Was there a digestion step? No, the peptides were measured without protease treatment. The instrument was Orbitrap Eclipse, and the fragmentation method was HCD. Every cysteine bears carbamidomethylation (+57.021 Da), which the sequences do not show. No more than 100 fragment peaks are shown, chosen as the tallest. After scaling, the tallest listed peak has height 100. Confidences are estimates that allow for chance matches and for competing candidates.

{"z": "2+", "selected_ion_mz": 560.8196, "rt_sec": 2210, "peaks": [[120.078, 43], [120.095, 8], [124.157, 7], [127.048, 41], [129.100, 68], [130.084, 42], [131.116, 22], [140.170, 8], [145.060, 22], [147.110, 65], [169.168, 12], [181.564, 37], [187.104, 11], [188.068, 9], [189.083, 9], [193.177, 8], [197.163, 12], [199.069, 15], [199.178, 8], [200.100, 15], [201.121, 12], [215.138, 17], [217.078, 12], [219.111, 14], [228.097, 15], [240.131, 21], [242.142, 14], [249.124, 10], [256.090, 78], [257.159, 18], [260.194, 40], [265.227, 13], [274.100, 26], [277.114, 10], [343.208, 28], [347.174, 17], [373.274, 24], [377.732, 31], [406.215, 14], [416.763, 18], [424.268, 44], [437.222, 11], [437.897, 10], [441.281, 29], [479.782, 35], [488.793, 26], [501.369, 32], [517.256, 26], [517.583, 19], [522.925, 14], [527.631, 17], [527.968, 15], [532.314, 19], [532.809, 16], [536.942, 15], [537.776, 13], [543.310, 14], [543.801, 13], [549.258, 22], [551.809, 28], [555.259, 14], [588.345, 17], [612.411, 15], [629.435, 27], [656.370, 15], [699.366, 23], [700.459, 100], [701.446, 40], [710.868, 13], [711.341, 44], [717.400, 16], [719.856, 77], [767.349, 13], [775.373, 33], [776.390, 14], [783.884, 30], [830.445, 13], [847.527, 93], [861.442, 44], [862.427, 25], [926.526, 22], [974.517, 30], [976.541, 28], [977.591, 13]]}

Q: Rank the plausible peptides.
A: GSEFAQKLLK - 99%

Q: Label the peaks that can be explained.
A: y1 (147.110), y2 (260.194), y3 (373.274), y4 (501.369), y5 (629.435), y6 (700.459), y7 (847.527), y7++ (424.268), y8++ (488.793), y9++ (532.314), b2 (145.060), b3 (274.100), b8 (861.442), b9 (974.517), y1-H2O (129.100), y1-NH3 (130.084), y5-NH3 (612.411), y8-H2O++ (479.782), b2-H2O (127.048), b3-H2O (256.090), parent-H2O++ (551.809), internal-SE-CO (189.083), internal-SE-H2O (199.069), internal-AQ (200.100), internal-SE (217.078), internal-FA (219.111), internal-QK (257.159), internal-EF (277.114), imm F (120.078)

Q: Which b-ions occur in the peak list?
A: b2, b3, b8 and b9.

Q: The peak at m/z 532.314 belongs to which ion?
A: m/z 532.314 corresponds to y9++, i.e. the last 9 residues (SEFAQKLLK), charge 2+.

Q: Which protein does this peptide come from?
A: Extracellular glycoprotein lacritin (LACRT, Q9GZZ8), residues 120 to 129.

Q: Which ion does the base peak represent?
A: At m/z 700.459: y6, corresponding to the last 6 residues (AQKLLK), charge 1+.